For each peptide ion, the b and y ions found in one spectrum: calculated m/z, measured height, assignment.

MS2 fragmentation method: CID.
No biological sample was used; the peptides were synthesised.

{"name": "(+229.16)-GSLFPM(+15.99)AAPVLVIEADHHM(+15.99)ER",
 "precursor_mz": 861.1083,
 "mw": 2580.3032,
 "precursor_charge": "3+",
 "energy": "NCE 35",
 "mz_values": [363.161, 456.193, 487.308, 588.256, 634.376, 683.333, 725.315, 731.429, 732.867, 840.342, 852.430, 911.379, 949.501, 974.474, 997.535, 1020.539, 1040.421, 1048.009, 1066.064, 1104.551, 1153.505, 1204.103, 1252.574],
 "intensity_values": [2, 1, 2, 3, 7, 1, 3, 1, 1, 100, 4, 2, 2, 2, 2, 7, 2, 2, 1, 1, 2, 2, 1],
 "ann": ["y5^2", "y7^2", "b3", "y4", "b4", "y11^2", "y5", "b5", "y12^2", "y6", "y15^2", "y7", "b7", "y17^2", "b17^2", "b8", "y8", "y18^2", "b18^2", "y19^2", "y9", "b20^2", "y10"]}

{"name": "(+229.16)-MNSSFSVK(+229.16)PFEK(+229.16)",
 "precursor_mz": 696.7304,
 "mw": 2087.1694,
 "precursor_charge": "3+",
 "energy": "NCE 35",
 "mz_values": [361.211, 375.223, 376.276, 475.254, 505.318, 553.852, 562.286, 603.387, 646.903, 649.318, 652.387, 670.376, 718.902, 749.440, 763.953, 792.436, 796.386, 807.469, 856.958, 883.418, 982.487, 1106.697, 1339.744],
 "intensity_values": [5, 2, 19, 5, 6, 20, 4, 9, 13, 4, 10, 100, 2, 66, 5, 6, 5, 11, 14, 6, 9, 4, 2],
 "ann": ["b1", "y4^2", "y1", "b2", "y2", "y5^2", "b3", "y6^2", "y7^2", "b4", "y3", "b8^2", "b9^2", "y4", "y9^2", "b10^2", "b5", "y10^2", "b11^2", "b6", "b7", "y5", "b8"]}

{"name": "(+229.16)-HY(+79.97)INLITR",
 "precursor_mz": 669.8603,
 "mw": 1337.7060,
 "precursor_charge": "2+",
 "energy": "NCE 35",
 "mz_values": [276.167, 367.229, 389.251, 419.197, 475.739, 486.749, 502.335, 532.281, 582.804, 610.259, 616.378, 723.343, 729.462, 837.386, 950.470, 972.491, 1063.554, 1164.602],
 "intensity_values": [43, 35, 49, 100, 44, 2, 31, 8, 35, 28, 32, 27, 26, 54, 73, 66, 86, 24],
 "ann": ["y2", "b1", "y3", "b4^2", "b5^2", "y7^2", "y4", "b6^2", "b7^2", "b2", "y5", "b3", "y6", "b4", "b5", "y7", "b6", "b7"]}

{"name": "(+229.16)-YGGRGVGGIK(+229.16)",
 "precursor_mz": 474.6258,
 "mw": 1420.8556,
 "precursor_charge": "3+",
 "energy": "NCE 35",
 "mz_values": [188.642, 245.184, 332.192, 360.703, 376.276, 393.234, 410.237, 438.748, 450.255, 458.301, 467.259, 489.360, 507.276, 515.322, 523.801, 546.381, 603.403, 702.471, 759.493],
 "intensity_values": [4, 4, 36, 11, 100, 11, 7, 25, 14, 36, 18, 18, 18, 25, 18, 29, 79, 11, 25],
 "ann": ["y1^2", "y2^2", "b4^2", "b5^2", "y1", "b1", "b6^2", "b7^2", "b2", "y7^2", "b8^2", "y2", "b3", "y9^2", "b9^2", "y3", "y4", "y5", "y6"]}

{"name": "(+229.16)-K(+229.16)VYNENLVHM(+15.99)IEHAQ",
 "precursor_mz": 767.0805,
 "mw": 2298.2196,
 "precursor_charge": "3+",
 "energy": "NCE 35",
 "mz_values": [343.752, 355.172, 441.200, 482.305, 484.215, 546.826, 547.277, 587.428, 597.299, 604.298, 660.390, 668.819, 686.497, 709.924, 725.841, 744.334, 778.453, 849.560, 851.971, 881.393, 908.513, 963.603, 973.034, 980.462, 1041.564, 1077.083, 1092.645, 1093.546, 1418.841],
 "intensity_values": [5, 14, 5, 5, 9, 14, 14, 14, 9, 41, 68, 5, 18, 100, 9, 14, 45, 5, 18, 23, 32, 9, 82, 9, 32, 14, 9, 5, 9],
 "ann": ["b2^2", "y3", "y7^2", "b4^2", "y4", "b5^2", "y9^2", "b1", "y5", "y10^2", "b7^2", "y11^2", "b2", "b8^2", "y12^2", "y6", "b9^2", "b3", "b10^2", "y7", "b11^2", "b4", "b12^2", "y8", "b13^2", "b14^2", "b5", "y9", "b8"]}

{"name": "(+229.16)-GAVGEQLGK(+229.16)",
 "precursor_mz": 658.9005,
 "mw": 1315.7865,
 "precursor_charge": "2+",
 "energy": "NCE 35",
 "mz_values": [287.192, 358.229, 376.276, 402.245, 430.756, 433.297, 457.297, 514.319, 515.808, 546.381, 643.361, 674.440, 771.420, 803.482, 860.504, 884.504, 941.525, 959.572, 1030.609],
 "intensity_values": [16, 58, 39, 2, 5, 71, 55, 23, 4, 47, 74, 50, 54, 18, 100, 41, 26, 62, 17],
 "ann": ["b1", "b2", "y1", "y5^2", "y6^2", "y2", "b3", "b4", "y8^2", "y3", "b5", "y4", "b6", "y5", "y6", "b7", "b8", "y7", "y8"]}

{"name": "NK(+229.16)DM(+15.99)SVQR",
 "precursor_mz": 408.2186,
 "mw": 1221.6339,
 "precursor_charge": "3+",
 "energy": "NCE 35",
 "mz_values": [175.119, 236.658, 245.143, 294.171, 303.178, 318.660, 367.689, 376.174, 460.739, 472.308, 489.278, 524.768, 554.803, 587.335, 636.313, 734.370, 751.340],
 "intensity_values": [18, 26, 1, 24, 28, 25, 82, 100, 19, 71, 88, 26, 15, 19, 21, 1, 19],
 "ann": ["y1", "b2^2", "y4^2", "b3^2", "y2", "y5^2", "b4^2", "y6^2", "b6^2", "b2", "y4", "b7^2", "y7^2", "b3", "y5", "b4", "y6"]}

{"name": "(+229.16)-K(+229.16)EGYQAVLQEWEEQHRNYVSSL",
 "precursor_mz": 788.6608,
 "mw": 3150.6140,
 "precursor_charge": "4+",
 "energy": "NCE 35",
 "mz_values": [358.739, 387.250, 454.553, 468.781, 488.254, 516.579, 532.811, 559.594, 568.298, 587.428, 602.280, 616.805, 617.863, 639.974, 672.997, 674.405, 681.326, 682.341, 696.676, 716.471, 738.435, 739.363, 772.067, 774.365, 802.956, 824.101, 838.442, 855.738, 862.115, 895.996, 916.470, 936.555, 949.492, 959.458, 960.517, 975.501, 978.503, 1007.514, 1008.992, 1025.038, 1044.511, 1064.614, 1089.068, 1103.559, 1108.540, 1135.651, 1218.583, 1232.602, 1234.720, 1235.648, 1347.804, 1361.644, 1547.724],
 "intensity_values": [7, 3, 3, 4, 3, 1, 10, 4, 30, 7, 4, 7, 37, 13, 9, 51, 100, 22, 9, 7, 70, 25, 64, 16, 55, 16, 15, 6, 25, 18, 33, 3, 31, 16, 22, 10, 12, 6, 4, 18, 1, 3, 9, 10, 3, 3, 6, 6, 4, 1, 3, 1, 1],
 "ann": ["b2^2", "b3^2", "y11^3", "b4^2", "y8^2", "y12^3", "b5^2", "y13^3", "y5", "b1", "y14^3", "y10^2", "b7^2", "y15^3", "y16^3", "b8^2", "y11^2", "y6", "y17^3", "b2", "b9^2", "y18^3", "b15^3", "y12^2", "b10^2", "b16^3", "y7", "y21^3", "b17^3", "b11^2", "b18^3", "b4", "b19^3", "y15^2", "b12^2", "y8", "b20^3", "b21^3", "y16^2", "b13^2", "y17^2", "b5", "b14^2", "y9", "y18^2", "b6", "y20^2", "y10", "b7", "b16^2", "b8", "y11", "y12"]}

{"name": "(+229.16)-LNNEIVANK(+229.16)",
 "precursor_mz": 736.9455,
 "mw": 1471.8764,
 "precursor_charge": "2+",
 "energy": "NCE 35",
 "mz_values": [343.254, 376.276, 457.297, 490.319, 561.356, 565.822, 571.340, 660.424, 700.383, 773.508, 813.467, 902.551, 912.535, 983.572, 1016.594, 1097.615, 1130.637],
 "intensity_values": [27, 29, 21, 35, 98, 1, 23, 95, 100, 75, 69, 26, 76, 43, 22, 27, 64],
 "ann": ["b1", "y1", "b2", "y2", "y3", "y8^2", "b3", "y4", "b4", "y5", "b5", "y6", "b6", "b7", "y7", "b8", "y8"]}

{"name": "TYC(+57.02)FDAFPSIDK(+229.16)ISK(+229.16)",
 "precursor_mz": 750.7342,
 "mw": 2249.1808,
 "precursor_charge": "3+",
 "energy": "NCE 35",
 "mz_values": [376.276, 425.149, 463.308, 467.328, 524.842, 572.217, 576.392, 581.384, 624.900, 673.426, 687.244, 758.281, 782.479, 837.905, 839.993, 894.447, 905.350, 913.527, 937.963, 993.542, 1002.403, 1048.677, 1345.846],
 "intensity_values": [5, 2, 5, 6, 6, 1, 2, 2, 5, 100, 4, 1, 15, 1, 22, 3, 9, 27, 2, 18, 1, 5, 2],
 "ann": ["y1", "b3", "y2", "y4^2", "y5^2", "b4", "y3", "y6^2", "y7^2", "y8^2", "b5", "b6", "y10^2", "b12^2", "y11^2", "b13^2", "b7", "y12^2", "b14^2", "y13^2", "b8", "y5", "y8"]}